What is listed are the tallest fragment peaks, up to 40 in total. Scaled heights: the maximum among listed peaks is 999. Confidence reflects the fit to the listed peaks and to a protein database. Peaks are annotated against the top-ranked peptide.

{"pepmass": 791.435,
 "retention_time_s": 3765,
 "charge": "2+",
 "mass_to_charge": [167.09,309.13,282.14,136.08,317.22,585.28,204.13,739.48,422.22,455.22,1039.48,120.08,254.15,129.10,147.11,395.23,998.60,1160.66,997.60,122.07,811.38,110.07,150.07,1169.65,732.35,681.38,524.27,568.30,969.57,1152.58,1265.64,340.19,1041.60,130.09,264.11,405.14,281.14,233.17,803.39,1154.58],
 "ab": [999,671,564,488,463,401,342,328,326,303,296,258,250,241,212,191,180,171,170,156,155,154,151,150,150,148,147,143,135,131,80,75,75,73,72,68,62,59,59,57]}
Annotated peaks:
147.11,y1
204.13,y2
317.22,y3
997.60,y9
1160.66,y10
309.13,b2
422.22,b3
585.28,b4
811.38,b6
1039.48,b8
1152.58,b9
1265.64,b10
129.10,y1-H2O
130.09,y1-NH3
167.09,a1
281.14,a2
340.19,internal-PEI
455.22,internal-PEID
568.30,internal-PEIDL
681.38,internal-PEIDLI
110.07,H immonium
136.08,Y immonium
998.60,y9 isotope
Candidates:
#1 H(cam)NIYPEIDLILGK (prob. 35%)
#2 (cam)-HNIYPEIDLILGK (prob. 35%)
These differ only in where the modification sits.

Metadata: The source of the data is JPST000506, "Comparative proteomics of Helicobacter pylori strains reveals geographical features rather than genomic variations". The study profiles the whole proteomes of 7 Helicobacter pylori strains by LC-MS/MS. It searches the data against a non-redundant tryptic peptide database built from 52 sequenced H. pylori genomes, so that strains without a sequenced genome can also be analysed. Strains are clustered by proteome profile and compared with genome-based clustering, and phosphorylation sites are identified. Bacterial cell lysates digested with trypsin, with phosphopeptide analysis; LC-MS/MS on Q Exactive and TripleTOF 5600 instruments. Sample conditions: organism: Helicobacter pylori. Peptides were produced with trypsin as the protease.